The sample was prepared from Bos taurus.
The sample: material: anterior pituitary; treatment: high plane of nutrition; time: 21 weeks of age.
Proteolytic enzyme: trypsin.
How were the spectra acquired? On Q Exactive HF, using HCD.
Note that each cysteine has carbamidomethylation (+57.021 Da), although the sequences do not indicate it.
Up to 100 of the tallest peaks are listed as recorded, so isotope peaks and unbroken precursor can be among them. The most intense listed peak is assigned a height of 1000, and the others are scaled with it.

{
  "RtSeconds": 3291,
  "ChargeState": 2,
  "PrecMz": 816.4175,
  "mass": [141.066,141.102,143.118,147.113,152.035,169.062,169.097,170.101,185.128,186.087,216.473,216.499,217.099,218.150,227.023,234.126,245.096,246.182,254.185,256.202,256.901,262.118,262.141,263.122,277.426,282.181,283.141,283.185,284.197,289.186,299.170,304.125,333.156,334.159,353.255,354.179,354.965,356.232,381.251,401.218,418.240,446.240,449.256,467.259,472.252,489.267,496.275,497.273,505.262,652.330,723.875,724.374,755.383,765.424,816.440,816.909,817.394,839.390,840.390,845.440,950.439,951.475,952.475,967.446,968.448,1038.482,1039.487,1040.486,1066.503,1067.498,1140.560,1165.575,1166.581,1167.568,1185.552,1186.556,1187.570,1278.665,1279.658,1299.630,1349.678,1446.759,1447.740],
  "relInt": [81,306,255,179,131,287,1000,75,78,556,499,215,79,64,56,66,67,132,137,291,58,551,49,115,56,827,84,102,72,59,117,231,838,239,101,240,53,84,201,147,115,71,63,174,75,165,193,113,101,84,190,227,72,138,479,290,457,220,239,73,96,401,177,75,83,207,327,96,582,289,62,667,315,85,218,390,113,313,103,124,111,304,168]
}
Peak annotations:
- 282.181: int. PAI
- 1165.575: y10+
- 1066.503: y9+
- 186.087: b2+
- 951.475: y8+
- 1166.581: y10+ 13C
- 1278.665: y11+
- 1446.759: y13+
- 1067.498: y9+ 13C
- 169.062: b2-NH3+
- 354.179: b4+
- 724.374: y13++ 13C
- 381.251: int. PAIV
- 496.275: int. PAIVD
- 723.875: y13++
- 147.113: y1+
- 952.475: y8+ 13C
- 467.259: b5+
- 489.267: y4+
- 765.424: y6+
- 246.182: y2+
- 1349.678: y12+
- 1279.658: y11+ 13C
- 283.185: int. PAI 13C
- 652.330: y5+
- 283.141: b3+
- 284.197: int. AIV
- 449.256: b5-H2O+
ID: GQPAIVDGELYNEVK
Chance of being right: 0.99
Other possibilities: nothing close
Modifications: none; Theoretical neutral mass: 1630.8203 Da; Share of listed intensity explained: 41%; Backbone bonds with an ion: 11 of 14; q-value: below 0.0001; From protein: Nuclear migration protein nudC (NUDC, Q17QG2); Protein's organism: Bos taurus; Precursor neutral mass: 1630.820 Da
Probably mixed in: FNALFAQGNYSEAAK (2+, m/z 815.90): y2+ 218.150, b2+ 262.118, y3+ 289.186, b3+ 333.156, b4+ 446.240, y5+ 505.262, y8+ 839.390, y9+ 967.446, y10+ 1038.482, y11+ 1185.552